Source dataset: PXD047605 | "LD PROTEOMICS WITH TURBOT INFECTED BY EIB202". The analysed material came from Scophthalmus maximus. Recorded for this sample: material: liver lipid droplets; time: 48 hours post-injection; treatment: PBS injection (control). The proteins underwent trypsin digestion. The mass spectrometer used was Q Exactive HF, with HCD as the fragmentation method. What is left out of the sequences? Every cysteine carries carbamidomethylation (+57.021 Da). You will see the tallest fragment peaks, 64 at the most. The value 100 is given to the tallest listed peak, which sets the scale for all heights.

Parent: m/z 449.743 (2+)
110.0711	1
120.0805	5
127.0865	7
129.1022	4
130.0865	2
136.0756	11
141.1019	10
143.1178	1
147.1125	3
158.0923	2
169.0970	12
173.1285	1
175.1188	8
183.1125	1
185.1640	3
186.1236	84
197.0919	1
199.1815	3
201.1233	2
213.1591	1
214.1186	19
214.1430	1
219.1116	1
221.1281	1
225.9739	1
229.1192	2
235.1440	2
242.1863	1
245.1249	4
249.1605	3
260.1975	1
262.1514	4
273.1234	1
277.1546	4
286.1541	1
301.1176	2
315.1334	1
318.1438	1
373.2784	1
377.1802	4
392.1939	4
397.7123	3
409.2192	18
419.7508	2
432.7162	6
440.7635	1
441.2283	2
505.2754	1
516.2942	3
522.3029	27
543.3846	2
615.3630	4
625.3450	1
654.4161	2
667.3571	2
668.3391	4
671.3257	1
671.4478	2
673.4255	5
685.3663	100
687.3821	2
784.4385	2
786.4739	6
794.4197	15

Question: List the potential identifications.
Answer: NVYLFSR 99%

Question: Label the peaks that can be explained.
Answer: 175.1188 y1 | 262.1514 y2 | 409.2192 y3 | 522.3029 y4 | 685.3663 y5 | 784.4385 y6 | 214.1186 b2 | 377.1802 b3 | 158.0923 y1-NH3 | 245.1249 y2-NH3 | 392.1939 y3-NH3 | 505.2754 y4-NH3 | 667.3571 y5-H2O | 668.3391 y5-NH3 | 197.0919 b2-NH3 | 186.1236 a2 | 441.2283 precursor-NH3^2 | 249.1605 int(YL-CO) | 277.1546 int(YL) | 120.0805 immonium F | 136.0756 immonium Y

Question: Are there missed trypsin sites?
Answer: Zero missed sites.

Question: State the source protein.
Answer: Apolipoprotein M (A0A8D3E4M8), residues 137 to 143.

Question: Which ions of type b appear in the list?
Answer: b2 and b3.